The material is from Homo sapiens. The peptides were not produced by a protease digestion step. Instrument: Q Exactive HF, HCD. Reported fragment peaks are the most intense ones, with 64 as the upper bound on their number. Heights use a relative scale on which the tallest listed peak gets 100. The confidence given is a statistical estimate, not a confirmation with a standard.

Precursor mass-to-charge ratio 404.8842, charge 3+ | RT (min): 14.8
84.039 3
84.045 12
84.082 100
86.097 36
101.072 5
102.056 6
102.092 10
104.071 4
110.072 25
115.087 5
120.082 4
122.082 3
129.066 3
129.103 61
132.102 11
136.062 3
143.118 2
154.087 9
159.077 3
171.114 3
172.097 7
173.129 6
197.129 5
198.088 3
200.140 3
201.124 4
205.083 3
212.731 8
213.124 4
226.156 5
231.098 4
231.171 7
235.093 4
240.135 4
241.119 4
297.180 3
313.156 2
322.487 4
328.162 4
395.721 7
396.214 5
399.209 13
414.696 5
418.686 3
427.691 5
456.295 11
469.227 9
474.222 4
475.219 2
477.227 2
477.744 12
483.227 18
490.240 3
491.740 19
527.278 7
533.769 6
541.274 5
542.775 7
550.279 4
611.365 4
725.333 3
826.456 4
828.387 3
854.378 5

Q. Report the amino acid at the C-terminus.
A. Leucine or isoleucine (L/I)

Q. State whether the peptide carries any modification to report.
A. The answer is no.

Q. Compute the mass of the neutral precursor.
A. That works out to 1211.631 Da: (m/z − 1.00728) × 3.

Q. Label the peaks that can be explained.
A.
ion	m/z
y(1) +L	132.102
y(2) +V	231.171
y(5) +SRH	611.365
y(7) +SQ	826.456
y(9)++ +EE	542.775
b(4)	474.222
b(8)++	491.740
b(9)++ +V	541.274
y(5)-H2O++	297.180
y(9)-H2O++	533.769
b(2)-H2O	240.135
b(2)-NH3	241.119
b(7)-NH3	828.387
b(7)-NH3++	414.696
b(8)-NH3++	483.227
parent-NH3+++	399.209
immonium E-H2O	84.045
immonium K-NH3	84.082
immonium L/I	86.097
immonium Q	101.072
immonium E	102.056
immonium H	110.072

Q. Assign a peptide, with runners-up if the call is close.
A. KEESQSRHVL
Certainty: very strong, 99%

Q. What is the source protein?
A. ATP synthase subunit C lysine N-methyltransferase (ATPSCKMT, Q6P4H8), residues 13 to 22.

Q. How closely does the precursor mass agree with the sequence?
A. The mass error is +4.1 ppm, as the calculated m/z is 404.8826.

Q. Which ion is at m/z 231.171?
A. Peak at m/z 231.171, assigned y(2): the last 2 residues (VL), charge 1+.